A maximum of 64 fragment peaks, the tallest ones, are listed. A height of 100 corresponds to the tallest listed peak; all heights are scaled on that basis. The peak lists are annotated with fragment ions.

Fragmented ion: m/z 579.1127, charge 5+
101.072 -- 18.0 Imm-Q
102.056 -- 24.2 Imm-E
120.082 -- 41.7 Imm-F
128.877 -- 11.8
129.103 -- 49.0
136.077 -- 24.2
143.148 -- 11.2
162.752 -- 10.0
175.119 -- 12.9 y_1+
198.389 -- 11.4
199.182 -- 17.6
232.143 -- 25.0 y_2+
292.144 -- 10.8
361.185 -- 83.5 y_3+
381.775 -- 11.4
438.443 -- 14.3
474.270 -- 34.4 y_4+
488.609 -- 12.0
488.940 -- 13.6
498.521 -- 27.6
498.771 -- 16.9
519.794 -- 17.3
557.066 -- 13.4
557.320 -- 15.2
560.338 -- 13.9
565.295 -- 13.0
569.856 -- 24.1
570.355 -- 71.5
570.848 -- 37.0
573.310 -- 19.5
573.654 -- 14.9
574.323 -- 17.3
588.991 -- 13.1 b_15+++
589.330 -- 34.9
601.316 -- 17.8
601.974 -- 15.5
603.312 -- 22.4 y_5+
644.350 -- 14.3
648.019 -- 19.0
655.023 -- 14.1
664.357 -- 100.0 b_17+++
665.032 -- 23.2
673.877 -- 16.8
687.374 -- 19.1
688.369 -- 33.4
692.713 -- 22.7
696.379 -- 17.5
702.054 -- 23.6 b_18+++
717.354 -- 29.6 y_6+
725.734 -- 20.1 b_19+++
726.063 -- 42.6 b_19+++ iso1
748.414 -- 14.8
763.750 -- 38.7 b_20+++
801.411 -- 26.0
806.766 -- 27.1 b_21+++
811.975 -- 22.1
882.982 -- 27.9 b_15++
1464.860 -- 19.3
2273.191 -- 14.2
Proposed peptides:
#1 LGQGKENVKEFLRQHPEIANEIEGR (high)
Modifications: none
Explained intensity: 41%
Bond coverage: 9 of 24
Organism: Acididesulfobacillus acetoxydans
Neutral mass: 2890.527 Da

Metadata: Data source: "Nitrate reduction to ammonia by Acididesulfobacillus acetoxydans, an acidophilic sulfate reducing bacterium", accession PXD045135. Species sampled: Acididesulfobacillus acetoxydans. Sample details: strain: DSM 29876; material: cells; medium: anoxic basal medium with glycerol and yeast extract; time: mid-exponential phase; treatment: sulfate as electron acceptor (20 mM sulfate). Cleaved with trypsin. The fragmentation method was HCD, and the measurements were made on Orbitrap Exploris 480.